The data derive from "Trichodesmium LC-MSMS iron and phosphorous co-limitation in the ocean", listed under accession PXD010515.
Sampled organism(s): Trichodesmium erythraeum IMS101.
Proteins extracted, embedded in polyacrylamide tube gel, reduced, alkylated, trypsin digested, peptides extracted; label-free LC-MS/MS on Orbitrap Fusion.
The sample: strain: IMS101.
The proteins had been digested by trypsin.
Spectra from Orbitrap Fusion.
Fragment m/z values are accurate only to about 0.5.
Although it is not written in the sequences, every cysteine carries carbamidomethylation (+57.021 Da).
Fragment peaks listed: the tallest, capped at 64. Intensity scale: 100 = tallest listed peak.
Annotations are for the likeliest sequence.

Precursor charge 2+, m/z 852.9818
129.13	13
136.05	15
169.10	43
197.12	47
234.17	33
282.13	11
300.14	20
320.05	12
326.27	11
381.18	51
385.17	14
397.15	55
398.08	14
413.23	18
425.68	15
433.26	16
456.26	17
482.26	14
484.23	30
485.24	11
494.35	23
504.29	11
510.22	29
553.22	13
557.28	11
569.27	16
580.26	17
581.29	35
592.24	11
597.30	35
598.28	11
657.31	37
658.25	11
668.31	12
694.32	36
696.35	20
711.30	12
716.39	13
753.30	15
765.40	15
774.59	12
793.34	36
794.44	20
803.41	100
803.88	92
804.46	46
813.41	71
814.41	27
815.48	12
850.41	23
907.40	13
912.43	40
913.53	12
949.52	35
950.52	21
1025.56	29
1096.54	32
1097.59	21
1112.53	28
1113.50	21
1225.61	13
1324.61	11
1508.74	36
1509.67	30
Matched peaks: 234.17 (y2) | 494.35 (y4) | 657.31 (y5) | 813.41 (y7) | 912.43 (y8) | 1025.56 (y9) | 1096.54 (y10) | 1508.74 (y14) | 803.41 (y15^2) | 197.12 (b2) | 793.34 (b8) | 949.52 (b10) | 129.13 (y1-H2O) | 504.29 (y9-H2O^2) | 592.24 (b6-NH3) | 169.10 (a2) | 581.29 (a6) | 765.40 (a8) | 381.18 (y3 or b4) | 1324.61 (y12 or b13) | 136.05 (imm. Y) | 658.25 (y5 iso1) | 794.44 (b8 iso1) | 814.41 (y7 iso1) | 913.53 (y8 iso1) | 950.52 (b10 iso1) | 1097.59 (y10 iso1) | 1509.67 (y14 iso1)
Best hit: VPPSDLALVGVYLFSK
Match confidence: secure
Molecular formula: C82H129N17O22
Calculated mass: 1703.9498 Da
Precursor error: -0.4 ppm
Bond coverage: 10 of 15
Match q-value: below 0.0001
Species: Trichodesmium erythraeum
Stretches of unproven order: P3-L6, L13-F14, S15-K16